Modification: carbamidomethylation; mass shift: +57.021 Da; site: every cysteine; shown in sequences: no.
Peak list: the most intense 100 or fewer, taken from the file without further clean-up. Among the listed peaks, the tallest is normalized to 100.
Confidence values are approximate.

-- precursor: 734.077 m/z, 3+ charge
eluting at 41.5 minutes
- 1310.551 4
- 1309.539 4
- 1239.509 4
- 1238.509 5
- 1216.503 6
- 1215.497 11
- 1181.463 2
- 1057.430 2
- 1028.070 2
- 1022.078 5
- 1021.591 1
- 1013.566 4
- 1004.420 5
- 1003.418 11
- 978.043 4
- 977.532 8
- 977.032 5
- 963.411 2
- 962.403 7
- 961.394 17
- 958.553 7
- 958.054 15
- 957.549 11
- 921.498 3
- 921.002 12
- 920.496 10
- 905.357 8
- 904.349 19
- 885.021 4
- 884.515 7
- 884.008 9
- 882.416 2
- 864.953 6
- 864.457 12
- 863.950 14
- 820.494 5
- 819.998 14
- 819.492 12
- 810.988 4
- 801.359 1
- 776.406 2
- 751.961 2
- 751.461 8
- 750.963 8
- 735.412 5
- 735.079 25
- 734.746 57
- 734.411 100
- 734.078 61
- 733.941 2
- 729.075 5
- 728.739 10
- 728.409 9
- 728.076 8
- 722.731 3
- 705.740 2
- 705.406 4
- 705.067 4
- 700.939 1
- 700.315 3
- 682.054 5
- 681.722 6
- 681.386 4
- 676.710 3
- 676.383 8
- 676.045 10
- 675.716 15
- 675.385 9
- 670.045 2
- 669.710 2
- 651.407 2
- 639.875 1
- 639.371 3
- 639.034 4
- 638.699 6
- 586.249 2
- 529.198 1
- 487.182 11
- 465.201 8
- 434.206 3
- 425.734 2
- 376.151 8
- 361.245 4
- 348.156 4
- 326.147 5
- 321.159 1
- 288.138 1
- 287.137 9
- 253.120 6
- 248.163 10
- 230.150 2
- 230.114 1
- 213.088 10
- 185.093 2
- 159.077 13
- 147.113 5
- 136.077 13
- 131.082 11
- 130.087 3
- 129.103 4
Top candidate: SAQFEHTVLITSRGAQILTK
Confidence in the match: 0.99
Mods: none; Elemental formula: C97H162N28O30; Share of listed intensity explained: 68%; Cleavages seen: 11 of 19; Organism: Homo sapiens; Precursor neutral mass: 2199.209 Da
Identified fragments: 734.411 -> precursor+++ isotope, 734.078 -> precursor+++, 734.746 -> precursor+++ 2nd isotope, 735.079 -> precursor+++ 3rd isotope, 958.054 -> y17++ isotope, 863.950 -> b16++, 819.998 -> y15++ isotope, 159.077 -> b2, 864.457 -> b16++ isotope, 819.492 -> y15++, 921.002 -> b17++ isotope, 957.549 -> y17++, 131.082 -> a2, 728.739 -> precursor-H2O+++ 2nd isotope, 920.496 -> b17++, 248.163 -> y2, 728.409 -> precursor-H2O+++ isotope, 287.137 -> b3, 884.008 -> y16++, 750.963 -> y14++, 728.076 -> precursor-H2O+++, 751.461 -> y14++ isotope, 977.532 -> b18++ isotope, 884.515 -> y16++ isotope, 958.553 -> y17++ 2nd isotope, 681.722 -> y18+++ isotope, 638.699 -> y17+++, 864.953 -> b16++ 2nd isotope, 729.075 -> precursor-H2O+++ 3rd isotope, 147.113 -> y1, 977.032 -> b18++, 820.494 -> y15++ 2nd isotope, 682.054 -> y18+++ 2nd isotope, 705.067 -> y19+++, 705.406 -> y19+++ isotope, 361.245 -> y3, 885.021 -> y16++ 2nd isotope, 639.034 -> y17+++ isotope, 129.103 -> y1-H2O, 681.386 -> y18+++, 810.988 -> y15-NH3++, 921.498 -> b17++ 2nd isotope, 639.371 -> y17+++ 2nd isotope, 700.315 -> b6, 434.206 -> b4, 130.087 -> y1-NH3, 705.740 -> y19+++ 2nd isotope, 751.961 -> y14++ 2nd isotope, 882.416 -> b8-H2O, 230.150 -> y2-H2O, 801.359 -> b7, 1021.591 -> y18++, 288.138 -> b3 isotope

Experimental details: Taxonomy: Homo sapiens. The digestion used trypsin. Fragmentation was carried out by HCD.